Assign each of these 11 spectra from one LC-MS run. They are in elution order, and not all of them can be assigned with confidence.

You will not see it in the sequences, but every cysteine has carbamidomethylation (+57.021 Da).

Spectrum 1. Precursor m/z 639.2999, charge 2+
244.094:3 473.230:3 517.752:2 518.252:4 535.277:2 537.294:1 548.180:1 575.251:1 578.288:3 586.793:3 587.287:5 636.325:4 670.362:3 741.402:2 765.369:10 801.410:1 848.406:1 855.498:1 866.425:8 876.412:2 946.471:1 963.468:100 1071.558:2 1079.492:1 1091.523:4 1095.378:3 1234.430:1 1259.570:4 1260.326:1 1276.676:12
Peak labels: y5 535.277, y6 +T 636.325, y7 +E 765.369, y8 +T 866.425, y9 +P 963.468, y10^2+ +A 517.752, y11 +G 1091.523, b3 +DAG 244.094, y5-NH3 518.252, y8-H2O 848.406, y9-H2O^2+ 473.230
Likeliest peptide: DAGAPTETTSATR
Confidence: 99%
Modifications: none; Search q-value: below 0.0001; Species: Periconia digitata; Stretches of unproven order: D1-A2, T9-R13

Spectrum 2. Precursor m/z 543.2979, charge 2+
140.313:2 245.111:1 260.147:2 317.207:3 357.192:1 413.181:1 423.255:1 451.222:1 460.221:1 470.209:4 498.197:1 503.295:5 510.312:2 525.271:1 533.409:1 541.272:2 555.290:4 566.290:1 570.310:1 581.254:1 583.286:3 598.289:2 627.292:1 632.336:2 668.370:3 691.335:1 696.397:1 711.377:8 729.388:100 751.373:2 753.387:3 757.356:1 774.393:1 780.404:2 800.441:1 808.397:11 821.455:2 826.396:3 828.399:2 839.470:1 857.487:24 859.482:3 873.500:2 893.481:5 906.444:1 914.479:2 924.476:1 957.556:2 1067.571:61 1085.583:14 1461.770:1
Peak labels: y4 503.295, y5 +E 632.336, y6 +P 729.388, y7 +K 857.487, b7 826.396, y6-H2O 711.377, y7-H2O 839.470, b6-H2O 751.373, b7-H2O 808.397, internal-WGI 357.192, internal-PEW 413.181, internal-KPEW 541.272, internal-PEWGI 583.286
Likeliest peptide: EVKPEWGIK
Confidence: 99%
Modifications: none; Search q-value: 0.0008; Species: Periconia digitata; Stretches of unproven order: E1-V2, W6-G7, I8-K9

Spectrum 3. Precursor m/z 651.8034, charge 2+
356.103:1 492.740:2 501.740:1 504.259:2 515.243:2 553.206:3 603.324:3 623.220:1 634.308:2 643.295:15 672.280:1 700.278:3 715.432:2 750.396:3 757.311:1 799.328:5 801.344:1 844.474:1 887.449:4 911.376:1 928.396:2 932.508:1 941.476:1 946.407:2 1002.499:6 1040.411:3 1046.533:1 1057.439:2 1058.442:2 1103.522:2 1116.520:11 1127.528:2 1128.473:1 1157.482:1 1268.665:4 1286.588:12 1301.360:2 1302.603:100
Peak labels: y4 504.259, y5 +V 603.324, y6 +F 750.396, y7 +H 887.449, y8 +D 1002.499, y8^2+ 501.740, y9 +N 1116.520, b4 553.206, b5 +F 700.278, b6 +V 799.328, b7 +E 928.396, b8 +E 1057.439, y8-H2O^2+ 492.740, b7-NH3 911.376, b8-NH3 1040.411, a5 672.280, parent-NH3^2+ 643.295, parent 1302.603, b8 isotope 1058.442
Likeliest peptide: WNDHFVEEVK
Confidence: 99%
Modifications: none; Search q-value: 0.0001; Species: Periconia digitata; Stretches of unproven order: V9-K10

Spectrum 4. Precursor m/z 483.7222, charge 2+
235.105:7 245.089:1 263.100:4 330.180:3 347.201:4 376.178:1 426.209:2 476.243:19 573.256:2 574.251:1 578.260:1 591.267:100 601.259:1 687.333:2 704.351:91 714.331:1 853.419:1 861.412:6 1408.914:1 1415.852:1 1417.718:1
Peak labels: y3 +ATR 347.201, y4 +E 476.243, y5 +D 591.267, y6 +I 704.351, y7^2+ +F 426.209, b2 +DF 263.100, y5-H2O 573.256, b2-H2O 245.089, a2 235.105
Likeliest peptide: DFIDEATR
Confidence: 99%
Modifications: none; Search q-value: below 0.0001; Species: Periconia digitata; Stretches of unproven order: A6-R8

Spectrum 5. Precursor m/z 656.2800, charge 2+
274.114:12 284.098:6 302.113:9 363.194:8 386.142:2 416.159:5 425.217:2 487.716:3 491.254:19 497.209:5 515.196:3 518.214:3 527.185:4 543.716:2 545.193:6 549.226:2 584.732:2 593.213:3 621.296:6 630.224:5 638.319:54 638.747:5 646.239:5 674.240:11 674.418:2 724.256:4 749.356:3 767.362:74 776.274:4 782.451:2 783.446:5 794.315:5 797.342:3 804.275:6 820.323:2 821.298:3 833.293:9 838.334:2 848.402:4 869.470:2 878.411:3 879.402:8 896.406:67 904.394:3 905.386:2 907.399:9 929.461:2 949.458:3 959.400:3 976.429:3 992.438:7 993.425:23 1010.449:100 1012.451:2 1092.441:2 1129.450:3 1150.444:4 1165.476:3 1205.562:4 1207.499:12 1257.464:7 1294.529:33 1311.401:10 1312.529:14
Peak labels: y3 +STR 363.194, y4 +Q 491.254, y5 +F 638.319, y6 +E 767.362, y7 +E 896.406, y8 +N 1010.449, b2 +DW 302.113, b3 +N 416.159, b4 +E 545.193, b5 +E 674.240, b6 +F 821.298, y5-NH3 621.296, y6-H2O 749.356, y7-H2O 878.411, y8-H2O 992.438, y8-NH3 993.425, y8-NH3^2+ 497.209, b2-H2O 284.098, b4-H2O 527.185, b6-NH3 804.275, a2 274.114, a5 646.239
Likeliest peptide: DWNEEFQSTR
Confidence: 99%
Modifications: none; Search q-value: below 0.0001; Species: Periconia digitata; Stretches of unproven order: D1-W2, S8-R10

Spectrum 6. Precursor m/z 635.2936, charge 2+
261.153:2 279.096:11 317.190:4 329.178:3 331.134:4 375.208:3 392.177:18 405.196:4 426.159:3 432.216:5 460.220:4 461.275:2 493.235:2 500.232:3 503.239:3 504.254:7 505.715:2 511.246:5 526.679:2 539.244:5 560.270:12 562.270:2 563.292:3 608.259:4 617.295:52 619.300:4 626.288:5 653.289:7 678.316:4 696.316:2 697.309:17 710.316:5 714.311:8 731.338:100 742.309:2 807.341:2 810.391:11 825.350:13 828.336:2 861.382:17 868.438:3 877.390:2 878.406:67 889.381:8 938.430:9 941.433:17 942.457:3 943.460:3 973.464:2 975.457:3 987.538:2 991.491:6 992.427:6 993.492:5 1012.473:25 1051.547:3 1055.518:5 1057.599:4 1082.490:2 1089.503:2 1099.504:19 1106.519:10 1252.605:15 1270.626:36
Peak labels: y3 +AAR 317.190, y4 +D 432.216, y6 +GA 560.270, y7 +G 617.295, y8 +N 731.338, y9 +F 878.406, y10 +L 991.491, y11 +D 1106.519, b2 +YD 279.096, b3 +L 392.177, b4 +F 539.244, b5 +N 653.289, b6 +G 710.316, y8-NH3 714.311, y9-NH3 861.382, y10-H2O 973.464, y11-NH3 1089.503, parent-H2O^2+ 626.288
Likeliest peptide: YDLFNGGADAAR
Confidence: 99%
Modifications: none; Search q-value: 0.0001; Species: Periconia digitata; Stretches of unproven order: G7-A8, A10-R12

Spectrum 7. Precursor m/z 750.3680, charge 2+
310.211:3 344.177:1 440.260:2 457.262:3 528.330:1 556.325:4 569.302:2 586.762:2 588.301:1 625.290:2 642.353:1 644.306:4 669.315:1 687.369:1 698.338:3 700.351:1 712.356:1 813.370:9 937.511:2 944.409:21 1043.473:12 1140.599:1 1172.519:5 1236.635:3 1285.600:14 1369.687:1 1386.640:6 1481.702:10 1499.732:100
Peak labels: y4 440.260, y5 +E 569.302, y6 +E 698.338, y7 +D 813.370, y8 +M 944.409, y9 +V 1043.473, y10 +E 1172.519, y10^2+ 586.762, y11 +L 1285.600, y12 +T 1386.640, b4 457.262, b5 +V 556.325, b6 +M 687.369, b3-H2O 310.211, parent 1499.732, internal-TLE 344.177
Likeliest peptide: LTLEVMDEEHVGK
Confidence: 99%
Modifications: none; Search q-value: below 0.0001; Species: Periconia digitata; Stretches of unproven order: H10-K13

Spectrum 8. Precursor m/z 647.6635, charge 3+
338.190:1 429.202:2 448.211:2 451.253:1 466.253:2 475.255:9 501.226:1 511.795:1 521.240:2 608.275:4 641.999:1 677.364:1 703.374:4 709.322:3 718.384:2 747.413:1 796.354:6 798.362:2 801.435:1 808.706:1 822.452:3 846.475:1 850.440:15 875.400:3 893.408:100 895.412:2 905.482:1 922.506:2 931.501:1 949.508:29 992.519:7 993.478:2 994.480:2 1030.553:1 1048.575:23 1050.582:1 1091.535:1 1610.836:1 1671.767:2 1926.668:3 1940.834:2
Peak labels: y4 521.240, y5 +S 608.275, y6 +T 709.322, y7 +S 796.354, y8 +P 893.408, y10 +VV 1091.535, b6 703.374, b7 +F 850.440, b8 +V 949.508, b8^2+ 475.255, b9 +V 1048.575, y8-H2O 875.400, b8-H2O 931.501, b8-H2O^2+ 466.253, b9-H2O 1030.553, internal-PSTSQ 501.226, internal-PQFFVV 718.384
Likeliest peptide: TTKPQFFVVPSTSQSMR
Confidence: 99%
Modifications: none; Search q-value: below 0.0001; Species: Periconia digitata; Stretches of unproven order: T1-F6, Q14-R17

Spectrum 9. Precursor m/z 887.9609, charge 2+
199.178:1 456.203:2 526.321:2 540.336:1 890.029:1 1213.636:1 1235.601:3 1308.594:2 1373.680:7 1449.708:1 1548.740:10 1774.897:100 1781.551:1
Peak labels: y10 1235.601, y12 +VD 1449.708, y13 +V 1548.740, b5 540.336, a2 199.178
Likeliest peptide: IIVVDVNDTKEEWSK
Confidence: 60%

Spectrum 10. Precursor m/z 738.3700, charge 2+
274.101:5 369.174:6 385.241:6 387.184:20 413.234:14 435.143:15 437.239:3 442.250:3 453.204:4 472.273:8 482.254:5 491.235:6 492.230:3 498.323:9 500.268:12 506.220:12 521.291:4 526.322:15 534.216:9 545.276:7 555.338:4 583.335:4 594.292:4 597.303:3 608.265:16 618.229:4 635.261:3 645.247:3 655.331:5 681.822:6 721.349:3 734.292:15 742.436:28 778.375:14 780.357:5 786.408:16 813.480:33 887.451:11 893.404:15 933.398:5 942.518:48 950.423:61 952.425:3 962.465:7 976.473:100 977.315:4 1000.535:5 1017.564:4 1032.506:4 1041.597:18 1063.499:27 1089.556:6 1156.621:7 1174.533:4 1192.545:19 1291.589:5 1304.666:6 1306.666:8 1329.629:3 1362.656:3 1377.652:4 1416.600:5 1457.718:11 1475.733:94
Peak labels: y5 608.265, y6 +I 721.349, y7 +G 778.375, y8 +D 893.404, y9 +G 950.423, y10 +I 1063.499, y11 +E 1192.545, y13 +GI 1362.656, y13^2+ 681.822, b4 413.234, b5 +I 526.322, b6 +G 583.335, b13 1329.629, y9-NH3 933.398, y11-H2O 1174.533, a4 385.241, a5 498.323, parent 1475.733
Likeliest peptide: LGIEIGDGISNMEK
Confidence: 99%
Modifications: none; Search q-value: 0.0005; Species: Periconia digitata; Stretches of unproven order: G2-I3, S10-E13

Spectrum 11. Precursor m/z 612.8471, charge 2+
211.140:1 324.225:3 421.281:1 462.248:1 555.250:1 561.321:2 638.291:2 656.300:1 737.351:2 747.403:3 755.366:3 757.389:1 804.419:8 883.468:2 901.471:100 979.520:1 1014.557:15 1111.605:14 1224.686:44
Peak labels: y4 462.248, y5 +V 561.321, y6 +W 747.403, y7 +G 804.419, y8 +P 901.471, y9 +I 1014.557, y10 +P 1111.605, b2 +LP 211.140, b3 +I 324.225, b4 +P 421.281, b9 979.520, y8-H2O 883.468, parent 1224.686, internal-PGWVD 555.250, internal-PGWVDT 656.300
Likeliest peptide: LPIPGWVDTVK
Confidence: 99%
Modifications: none; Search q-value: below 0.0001; Species: Periconia digitata; Stretches of unproven order: D8-T9, V10-K11

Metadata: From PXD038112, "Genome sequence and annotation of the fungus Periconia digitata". The sample comes from Periconia digitata. Conditions of this sample: strain: Y3 (CNCM I-4278); material: mycelium. The enzyme used for digestion was trypsin. The measurements were made on timsTOF Pro.